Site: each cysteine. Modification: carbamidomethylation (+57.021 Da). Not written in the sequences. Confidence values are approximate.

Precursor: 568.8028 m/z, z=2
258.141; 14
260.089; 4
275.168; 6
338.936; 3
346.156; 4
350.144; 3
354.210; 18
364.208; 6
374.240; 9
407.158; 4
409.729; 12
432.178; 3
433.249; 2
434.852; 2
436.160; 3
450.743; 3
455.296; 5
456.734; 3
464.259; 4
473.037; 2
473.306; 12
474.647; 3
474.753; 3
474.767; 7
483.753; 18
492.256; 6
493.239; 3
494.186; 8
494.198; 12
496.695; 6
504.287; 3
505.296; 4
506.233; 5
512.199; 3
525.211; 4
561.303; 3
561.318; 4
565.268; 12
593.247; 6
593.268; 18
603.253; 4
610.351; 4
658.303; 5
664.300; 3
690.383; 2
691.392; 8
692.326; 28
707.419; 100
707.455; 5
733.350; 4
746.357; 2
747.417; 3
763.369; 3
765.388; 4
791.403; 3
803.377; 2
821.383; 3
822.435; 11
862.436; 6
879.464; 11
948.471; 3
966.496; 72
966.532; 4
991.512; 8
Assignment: AVSGDPHVVQK, 0.99
Modified residues: none
Formula: C49H81N15O16
Cleavages seen: 7 of 10
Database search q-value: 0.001
Observed mass: 1135.591 Da
Order not shown by the fragments: A1-V2, P6-H7, Q10-K11
Assigned peaks: 707.419: y6, 966.496: y9, 483.753: y9++, 354.210: y6++, 258.141: b3, 473.306: y4, 879.464: y8, 822.435: y7, 374.240: y3, 275.168: y2, 862.436: b9, 455.296: y4-H2O, 464.259: internal HVVQ, 474.753: y9-H2O++, 664.300: b7, 763.369: b8, 948.471: y9-H2O, 350.144: internal DPH, 690.383: y6-NH3

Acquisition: The sample comes from Bos taurus. Experimental condition: strain: Holstein (donor dams); material: pooled embryos; setting: developed in vivo; time: 8-12 cell stage. The protease used was trypsin. Which instrument? timsTOF Pro.